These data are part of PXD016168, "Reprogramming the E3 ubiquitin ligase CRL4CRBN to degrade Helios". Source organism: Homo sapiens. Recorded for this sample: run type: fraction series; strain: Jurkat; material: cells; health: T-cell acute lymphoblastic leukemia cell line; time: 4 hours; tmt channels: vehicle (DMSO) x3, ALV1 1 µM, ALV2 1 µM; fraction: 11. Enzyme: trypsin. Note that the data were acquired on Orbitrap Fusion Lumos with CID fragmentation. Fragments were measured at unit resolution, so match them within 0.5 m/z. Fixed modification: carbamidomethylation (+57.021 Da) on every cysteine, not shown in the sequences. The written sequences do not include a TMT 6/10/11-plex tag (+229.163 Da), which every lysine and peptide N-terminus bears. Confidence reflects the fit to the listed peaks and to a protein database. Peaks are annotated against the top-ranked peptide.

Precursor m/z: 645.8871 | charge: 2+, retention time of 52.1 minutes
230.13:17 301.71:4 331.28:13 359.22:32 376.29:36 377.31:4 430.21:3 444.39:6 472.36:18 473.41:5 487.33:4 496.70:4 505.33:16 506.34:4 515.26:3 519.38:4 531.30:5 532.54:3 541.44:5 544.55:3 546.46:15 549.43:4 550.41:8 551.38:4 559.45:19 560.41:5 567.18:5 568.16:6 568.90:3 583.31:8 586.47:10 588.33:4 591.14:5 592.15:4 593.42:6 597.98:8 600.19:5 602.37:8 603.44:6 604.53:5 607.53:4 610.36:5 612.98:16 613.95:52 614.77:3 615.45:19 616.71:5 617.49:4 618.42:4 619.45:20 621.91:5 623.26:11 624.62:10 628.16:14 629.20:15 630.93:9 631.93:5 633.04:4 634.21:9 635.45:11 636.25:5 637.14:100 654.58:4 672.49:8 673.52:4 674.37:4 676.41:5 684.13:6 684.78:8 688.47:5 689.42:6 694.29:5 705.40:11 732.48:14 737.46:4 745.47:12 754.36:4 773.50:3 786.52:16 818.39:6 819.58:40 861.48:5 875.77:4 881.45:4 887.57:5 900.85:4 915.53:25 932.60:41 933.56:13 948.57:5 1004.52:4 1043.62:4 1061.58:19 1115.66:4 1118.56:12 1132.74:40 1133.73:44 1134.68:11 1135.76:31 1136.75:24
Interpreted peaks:
376.29 → y1+
505.33 → y2+
619.45 → y3+
732.48 → y4+
819.58 → y5+
932.60 → y6+
359.22 → b1+
472.36 → b2+
559.45 → b3+
672.49 → b4+
786.52 → b5+
915.53 → b6+
487.33 → y2-H2O+
602.37 → y3-NH3+
541.44 → b3-H2O+
331.28 → a1+
444.39 → a2+
531.30 → a3+
887.57 → a6+
637.14 → p-H2O++
377.31 → y1+ 13C
473.41 → b2+ 13C
506.34 → y2+ 13C
560.41 → b3+ 13C
673.52 → b4+ 13C
933.56 → y6+ 13C
Matches:
1. ELSLNEK - 0.98
Modifications: only the fixed ones
Theoretical neutral mass: 1289.7597 Da
Precursor mass error: -0.0 ppm
Explained intensity: 42%
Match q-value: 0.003
Source protein: Transducin-like enhancer protein 4 (TLE4, Q04727)
Position in protein: 309-315
Species: Homo sapiens
Stretches of unproven order: none